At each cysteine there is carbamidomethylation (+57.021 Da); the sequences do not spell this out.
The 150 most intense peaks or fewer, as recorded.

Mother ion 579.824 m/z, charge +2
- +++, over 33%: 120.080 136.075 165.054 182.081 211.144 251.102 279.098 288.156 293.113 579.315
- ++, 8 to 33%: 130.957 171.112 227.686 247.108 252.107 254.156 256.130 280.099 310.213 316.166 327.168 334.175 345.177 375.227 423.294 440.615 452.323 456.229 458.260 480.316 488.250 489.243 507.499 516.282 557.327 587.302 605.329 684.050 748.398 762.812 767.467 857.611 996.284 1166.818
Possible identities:
1. DYLPLVLGPTA - 99%
Monoisotopic mass: 1157.6332 Da
Share of listed intensity explained: 45%
Protein match: Myeloperoxidase (MPO, P05164)
Residues: 461-471
Peptide ends: one end was not made by the enzyme
Order not fixed by the main ion series: D1-Y2, P4-L5, P9-A11
Fragment matches: 279.098 b2, 251.102 a2, 136.075 imm(Y), 288.156 y3, 767.467 y8, 310.213 internal PLV, 458.260 y5, 345.177 y4, 480.316 internal PLVLG, 327.168 y4-H2O, 423.294 internal LPLV, 280.099 b2 isotope, 256.130 internal GPT, 557.327 y6, 252.107 a2 isotope

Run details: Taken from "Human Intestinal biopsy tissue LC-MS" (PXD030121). The sample derives from Homo sapiens. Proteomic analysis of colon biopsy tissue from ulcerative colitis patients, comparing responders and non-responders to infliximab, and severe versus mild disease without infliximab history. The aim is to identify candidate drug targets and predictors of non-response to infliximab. Digestion was done with trypsin. Instrument: Orbitrap Exploris 480; fragmentation: HCD.